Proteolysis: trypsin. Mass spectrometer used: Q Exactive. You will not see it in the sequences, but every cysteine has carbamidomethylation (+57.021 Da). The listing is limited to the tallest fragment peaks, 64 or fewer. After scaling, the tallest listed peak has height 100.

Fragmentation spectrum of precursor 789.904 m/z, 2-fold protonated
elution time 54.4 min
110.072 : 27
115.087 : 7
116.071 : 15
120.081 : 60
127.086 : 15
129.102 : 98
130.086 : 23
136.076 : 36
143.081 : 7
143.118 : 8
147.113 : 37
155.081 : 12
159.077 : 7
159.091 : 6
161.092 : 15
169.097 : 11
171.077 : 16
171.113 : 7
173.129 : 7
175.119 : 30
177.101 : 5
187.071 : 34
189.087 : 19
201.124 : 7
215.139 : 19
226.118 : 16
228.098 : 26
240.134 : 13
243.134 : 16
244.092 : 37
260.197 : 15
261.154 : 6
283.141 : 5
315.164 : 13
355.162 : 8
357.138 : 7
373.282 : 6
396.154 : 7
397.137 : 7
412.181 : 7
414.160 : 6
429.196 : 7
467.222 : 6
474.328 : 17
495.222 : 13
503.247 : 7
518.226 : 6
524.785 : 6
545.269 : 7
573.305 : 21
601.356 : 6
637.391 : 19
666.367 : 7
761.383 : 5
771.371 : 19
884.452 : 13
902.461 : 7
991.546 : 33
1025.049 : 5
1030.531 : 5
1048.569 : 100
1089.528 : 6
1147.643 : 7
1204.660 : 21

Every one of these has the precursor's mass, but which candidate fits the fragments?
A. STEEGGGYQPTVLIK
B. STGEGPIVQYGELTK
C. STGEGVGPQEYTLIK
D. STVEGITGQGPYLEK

The peptide is STGEGVGPQEYTLIK (C). Count of matched b and y ions: 4 for A, 5 for B, 11 for C and 2 for D.

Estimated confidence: confident
Peaks accounted for: y9 at 1048.569 | y1-H2O at 129.102 | int. GEG at 244.092 | y1 at 147.113 | imm. Y at 136.076 | y8 at 991.546 | b3-H2O at 228.098 | y1-NH3 at 130.086 | y11 at 1204.660 | y5 at 637.391 | b2 at 189.087 | y4 at 474.328 | b2-H2O at 171.077 | y2 at 260.197 | a2 at 161.092 | int. PQE at 355.162 | y10 at 1147.643 | int. GPQE at 412.181 | b4-H2O at 357.138 | int. PQEY at 518.226 | y9++ at 524.785 | y3 at 373.282 | b5-H2O at 414.160 | int. GPQ at 283.141